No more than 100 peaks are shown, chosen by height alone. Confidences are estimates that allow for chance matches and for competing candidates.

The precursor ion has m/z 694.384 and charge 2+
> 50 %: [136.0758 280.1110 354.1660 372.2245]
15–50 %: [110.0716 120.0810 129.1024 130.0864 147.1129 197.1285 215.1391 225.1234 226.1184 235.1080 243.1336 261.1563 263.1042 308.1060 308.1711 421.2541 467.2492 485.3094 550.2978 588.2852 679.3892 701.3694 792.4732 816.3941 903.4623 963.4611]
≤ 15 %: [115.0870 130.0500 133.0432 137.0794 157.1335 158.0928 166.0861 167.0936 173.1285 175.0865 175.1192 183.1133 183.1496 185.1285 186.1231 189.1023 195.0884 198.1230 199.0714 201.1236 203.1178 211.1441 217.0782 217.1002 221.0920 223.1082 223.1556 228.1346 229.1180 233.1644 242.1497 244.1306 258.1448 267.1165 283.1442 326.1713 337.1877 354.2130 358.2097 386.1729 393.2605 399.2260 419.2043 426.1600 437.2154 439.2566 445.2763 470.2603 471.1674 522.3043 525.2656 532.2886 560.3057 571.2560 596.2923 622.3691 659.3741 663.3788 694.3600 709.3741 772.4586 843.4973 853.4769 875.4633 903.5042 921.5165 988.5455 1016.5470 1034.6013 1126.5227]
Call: (pyro)-QLELELGHLPQK
Reliability: 99%
Mods: cyclisation to pyroglutamate on the N-terminus
Molecular formula: C63H102N16O19
Explained intensity: 43%
Bonds covered: 9 of 11
Measured neutral mass: 1386.753 Da
Identified fragments: {"147.1129": "y1 +K", "372.2245": "y3 +PQ", "485.3094": "y4 +L", "622.3691": "y5 +H", "679.3892": "y6 +G", "792.4732": "y7 +L", "921.5165": "y8 +E", "1034.6013": "y9 +L", "225.1234": "b2 +(pyro)-QL", "354.1660": "b3 +E", "467.2492": "b4 +L", "596.2923": "b5 +E", "709.3741": "b6 +L", "903.4623": "b8 +GH", "1016.5470": "b9 +L", "129.1024": "y1-H2O", "130.0864": "y1-NH3", "258.1448": "y2-NH3", "354.2130": "y3-H2O", "903.5042": "y8-H2O", "197.1285": "a2", "326.1713": "a3", "439.2566": "a4", "875.4633": "a8", "988.5455": "a9", "308.1711": "int(LGH)", "421.2541": "int(LGHL)", "437.2154": "int(ELGH)", "110.0716": "immonium H"}

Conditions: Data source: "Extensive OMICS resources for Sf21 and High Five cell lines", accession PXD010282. Organisms in this study: Spodoptera frugiperda and Trichoplusia ni. Experimental condition: strain: Sf21; material: cells; extract: tryptic peptides, high pH reversed-phase prefractionated; method: MaxQuant Andromeda peak list, HCD FTMS. Proteolytic enzyme: trypsin. Fragments with a clear isotope pattern were recalculated as singly charged ions.